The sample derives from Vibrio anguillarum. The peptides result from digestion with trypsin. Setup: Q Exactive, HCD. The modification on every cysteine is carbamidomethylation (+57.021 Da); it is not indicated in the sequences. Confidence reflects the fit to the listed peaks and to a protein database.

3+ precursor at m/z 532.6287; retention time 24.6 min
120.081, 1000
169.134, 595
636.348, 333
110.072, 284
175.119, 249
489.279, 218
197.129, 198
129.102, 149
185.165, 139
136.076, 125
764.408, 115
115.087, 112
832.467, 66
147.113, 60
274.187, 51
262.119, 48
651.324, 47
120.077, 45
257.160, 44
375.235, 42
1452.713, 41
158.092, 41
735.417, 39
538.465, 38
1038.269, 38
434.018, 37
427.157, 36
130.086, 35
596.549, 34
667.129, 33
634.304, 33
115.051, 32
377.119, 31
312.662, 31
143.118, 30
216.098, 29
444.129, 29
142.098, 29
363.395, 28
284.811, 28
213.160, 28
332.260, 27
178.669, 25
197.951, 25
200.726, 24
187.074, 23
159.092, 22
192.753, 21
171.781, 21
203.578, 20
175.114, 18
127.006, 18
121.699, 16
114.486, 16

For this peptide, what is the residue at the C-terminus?
Arginine (R)

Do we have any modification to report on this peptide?
None to report.

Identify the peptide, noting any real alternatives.
GGQTHLGLPVFNTVR - 0.99

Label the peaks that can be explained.
* 175.119 = y1
* 274.187 = y2
* 375.235 = y3
* 489.279 = y4
* 636.348 = y5
* 735.417 = y6
* 832.467 = y7
* 115.051 = b2
* 651.324 = b7
* 764.408 = b8
* 158.092 = y1-NH3
* 257.160 = y2-NH3
* 634.304 = b7-NH3
* 169.134 = int PV-CO
* 197.129 = int PV
* 216.098 = int NT
* 262.119 = int FN
* 110.072 = immonium H
* 120.081 = immonium F

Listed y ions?
y1, y2, y3, y4, y5, y6 and y7.